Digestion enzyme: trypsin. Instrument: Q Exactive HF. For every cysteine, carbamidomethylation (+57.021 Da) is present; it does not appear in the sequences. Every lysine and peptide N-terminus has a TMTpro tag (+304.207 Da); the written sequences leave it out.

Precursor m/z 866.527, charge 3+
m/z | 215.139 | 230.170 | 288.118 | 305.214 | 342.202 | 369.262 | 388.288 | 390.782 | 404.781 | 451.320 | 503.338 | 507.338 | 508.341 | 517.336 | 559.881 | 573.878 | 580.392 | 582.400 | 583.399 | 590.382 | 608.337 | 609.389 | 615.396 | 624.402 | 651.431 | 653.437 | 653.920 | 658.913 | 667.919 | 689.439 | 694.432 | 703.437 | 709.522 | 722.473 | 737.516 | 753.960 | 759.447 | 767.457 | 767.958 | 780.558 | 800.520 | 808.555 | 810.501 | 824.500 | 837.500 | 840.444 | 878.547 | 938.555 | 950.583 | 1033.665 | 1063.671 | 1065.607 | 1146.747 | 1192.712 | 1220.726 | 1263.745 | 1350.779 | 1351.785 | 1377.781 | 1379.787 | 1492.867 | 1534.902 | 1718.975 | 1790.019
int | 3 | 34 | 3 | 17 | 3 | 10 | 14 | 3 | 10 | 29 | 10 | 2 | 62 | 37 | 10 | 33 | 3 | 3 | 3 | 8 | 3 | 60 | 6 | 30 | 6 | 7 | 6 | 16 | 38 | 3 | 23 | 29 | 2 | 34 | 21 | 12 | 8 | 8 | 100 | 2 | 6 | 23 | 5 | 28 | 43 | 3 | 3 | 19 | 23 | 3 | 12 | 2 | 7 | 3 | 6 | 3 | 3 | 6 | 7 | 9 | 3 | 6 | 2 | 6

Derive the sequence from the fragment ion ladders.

For precursor m/z 866.527 and charge 3+: neutral mass 2596.559 Da.

y series, read from the C-terminus, starting from water plus a proton (19.018):
y1 451.320: +432.302 = K(+304.21)
y2 508.341: +57.021 = G
y3 609.389: +101.048 = T
y4 722.473: +113.084 = L/I
y5 837.500: +115.027 = D
y6 950.583: +113.083 = L/I
y7 1063.671: +113.088 = L/I
y8 1192.712: +129.041 = E
y9 1263.745: +71.033 = A
y10 1350.779: +87.034 = S
y? 1790.019: +439.240 = unidentified residues
Gap between the last y ion and the whole peptide (MH+): 807.55 = possibly A + K(+304.21), after taking off the terminal +304.21

The b-ion series, read from the N-terminus, with a start of 1.007 (one proton):
b1 737.516: +736.509 = K(+304.21) with the terminal +304.21
b2 808.555: +71.039 = A
b4 1033.665: +225.110 = possibly P + Q
b5 1146.747: +113.082 = L/I
b? 1534.902: +388.155 = unidentified residues

b 1146.747 plus y 1350.779 differs from the neutral mass plus two protons by 101.05 = T

So far the sequence reads KA[225.110]LTSAELLDLTGK, with masses in place of the unread parts. Mass does not tell L from I, so L stands for either.

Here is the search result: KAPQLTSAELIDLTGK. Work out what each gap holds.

Gap 225.110 -> PQ (225.111)
Calculated mass 2596.562 Da; observed 2596.559 Da.

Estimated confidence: near certain, 99%
Assignments:
| m/z | ion |
|---|---|
| 451.320 | y1+ |
| 508.341 | y2+ |
| 609.389 | y3+ |
| 722.473 | y4+ |
| 837.500 | y5+ |
| 950.583 | y6+ |
| 1063.671 | y7+ |
| 1192.712 | y8+ |
| 1263.745 | y9+ |
| 1350.779 | y10+ |
| 1790.019 | y14+ |
| 737.516 | b1+ |
| 369.262 | b1++ |
| 808.555 | b2+ |
| 404.781 | b2++ |
| 1033.665 | b4+ |
| 517.336 | b4++ |
| 1146.747 | b5+ |
| 573.878 | b5++ |
| 624.402 | b6++ |
| 667.919 | b7++ |
| 703.437 | b8++ |
| 1534.902 | b9+ |
| 767.958 | b9++ |
| 824.500 | b10++ |
| 938.555 | b12++ |
| 615.396 | b6-H2O++ |
| 658.913 | b7-H2O++ |
| 694.432 | b8-H2O++ |
| 759.447 | b9-NH3++ |
| 709.522 | a1+ |
| 780.558 | a2+ |
| 215.139 | internal LT |
| 288.118 | internal SAE |
| 342.202 | internal LID |
| 305.214 | whole tag |